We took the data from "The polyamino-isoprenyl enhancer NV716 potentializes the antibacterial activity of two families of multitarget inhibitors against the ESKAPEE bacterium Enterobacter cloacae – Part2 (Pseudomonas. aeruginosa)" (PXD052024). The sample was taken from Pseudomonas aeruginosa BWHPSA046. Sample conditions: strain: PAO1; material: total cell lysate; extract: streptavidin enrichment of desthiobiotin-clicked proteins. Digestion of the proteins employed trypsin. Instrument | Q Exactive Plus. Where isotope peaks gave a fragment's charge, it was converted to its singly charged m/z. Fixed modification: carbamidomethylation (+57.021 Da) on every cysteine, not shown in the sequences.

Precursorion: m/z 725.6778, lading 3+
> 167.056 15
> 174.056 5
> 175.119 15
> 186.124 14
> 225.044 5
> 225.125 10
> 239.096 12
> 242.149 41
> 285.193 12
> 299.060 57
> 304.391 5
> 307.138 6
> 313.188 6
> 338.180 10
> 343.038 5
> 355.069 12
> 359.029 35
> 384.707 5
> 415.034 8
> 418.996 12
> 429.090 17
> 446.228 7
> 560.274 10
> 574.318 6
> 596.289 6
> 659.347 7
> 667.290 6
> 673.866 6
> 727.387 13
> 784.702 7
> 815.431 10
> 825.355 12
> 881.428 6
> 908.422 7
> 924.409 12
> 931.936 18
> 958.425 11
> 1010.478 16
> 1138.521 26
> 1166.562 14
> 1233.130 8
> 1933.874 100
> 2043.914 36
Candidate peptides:
1. IQATLDDDHGVASYDADQLK	0.90
Molecular formula: C92H143N25O36 | Precursor error: -0.5 ppm | Matched intensity: 41% | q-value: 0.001
Labelled peaks: b2-NH3 (225.125); b2 (242.149); a3 (285.193); b3 (313.188); y5 (574.318); y17++ (931.936); b18++ (958.425); y9 (1010.478); y11 (1166.562); y18 (1933.874); y19-H2O (2043.914)